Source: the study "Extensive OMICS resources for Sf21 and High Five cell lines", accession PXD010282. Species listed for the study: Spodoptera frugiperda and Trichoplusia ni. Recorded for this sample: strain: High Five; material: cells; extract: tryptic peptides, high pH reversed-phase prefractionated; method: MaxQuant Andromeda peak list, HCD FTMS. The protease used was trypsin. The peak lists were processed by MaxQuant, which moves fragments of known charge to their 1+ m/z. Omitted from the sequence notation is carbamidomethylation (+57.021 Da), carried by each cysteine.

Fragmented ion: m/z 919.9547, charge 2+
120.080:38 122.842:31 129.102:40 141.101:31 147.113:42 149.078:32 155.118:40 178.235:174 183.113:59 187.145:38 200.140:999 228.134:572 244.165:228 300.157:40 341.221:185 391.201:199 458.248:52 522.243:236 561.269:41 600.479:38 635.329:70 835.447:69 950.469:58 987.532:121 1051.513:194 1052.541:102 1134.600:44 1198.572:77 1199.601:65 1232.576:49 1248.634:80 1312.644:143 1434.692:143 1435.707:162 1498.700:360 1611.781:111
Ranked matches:
* NILGENFTDSLIMM(ox)PK, probability 95%
Modified residues: oxidation on M14
Intensity explained: 83%
Order taken from the database: N1-I2, G4-E5, S10-L11
Marked peaks: [(200.140, "a2"), (228.134, "b2"), (1498.700, "y13"), (522.243, "y4"), (244.165, "y2"), (391.201, "y3"), (1051.513, "y9"), (341.221, "b3"), (1435.707, "y13-CH4SO M+1"), (1312.644, "y11"), (1434.692, "y13-CH4SO"), (1611.781, "y14"), (1248.634, "y11-CH4SO"), (1198.572, "y10"), (635.329, "y5"), (835.447, "y7"), (950.469, "y8"), (458.248, "y4-CH4SO"), (147.113, "y1"), (300.157, "internal-LGE"), (129.102, "y1-H2O"), (120.080, "immonium F")]